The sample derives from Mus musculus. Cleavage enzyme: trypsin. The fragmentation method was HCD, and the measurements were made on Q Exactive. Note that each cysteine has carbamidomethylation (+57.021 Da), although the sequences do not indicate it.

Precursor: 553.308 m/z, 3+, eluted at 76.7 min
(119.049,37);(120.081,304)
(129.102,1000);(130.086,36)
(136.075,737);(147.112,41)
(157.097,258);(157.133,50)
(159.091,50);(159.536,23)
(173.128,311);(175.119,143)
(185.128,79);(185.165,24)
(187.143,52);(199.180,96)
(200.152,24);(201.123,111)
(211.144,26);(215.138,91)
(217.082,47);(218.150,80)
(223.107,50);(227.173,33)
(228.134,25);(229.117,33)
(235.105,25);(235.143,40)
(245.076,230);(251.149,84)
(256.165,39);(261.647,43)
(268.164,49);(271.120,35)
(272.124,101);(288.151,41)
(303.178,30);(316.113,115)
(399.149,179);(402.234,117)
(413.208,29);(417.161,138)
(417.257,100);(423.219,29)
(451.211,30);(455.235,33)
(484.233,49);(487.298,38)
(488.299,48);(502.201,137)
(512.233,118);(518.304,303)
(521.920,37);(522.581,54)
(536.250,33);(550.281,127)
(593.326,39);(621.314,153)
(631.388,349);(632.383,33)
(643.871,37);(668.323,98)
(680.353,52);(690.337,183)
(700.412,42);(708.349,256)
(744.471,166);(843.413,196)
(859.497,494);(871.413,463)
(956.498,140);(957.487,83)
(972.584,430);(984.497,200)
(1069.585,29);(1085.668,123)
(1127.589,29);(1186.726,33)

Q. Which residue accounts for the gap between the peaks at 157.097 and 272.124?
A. gap=115.027; residue=aspartate (D); residue mass=115.027

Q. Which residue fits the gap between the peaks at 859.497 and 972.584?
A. The residue mass of leucine or isoleucine (L/I) is 113.084, which matches the gap of 113.087.

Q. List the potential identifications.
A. GVDEATIIDILTK(gg)R, probability 99%

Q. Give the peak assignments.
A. 129.102 a2, 157.097 b2, 175.119 y1, 272.124 b3, 316.113 int. DEA, 417.161 int. DEAT, 417.257 y2, 518.304 y3, 631.388 y4, 668.323 b7-H2O, 744.471 y5, 859.497 y6, 972.584 y7, 1085.668 y8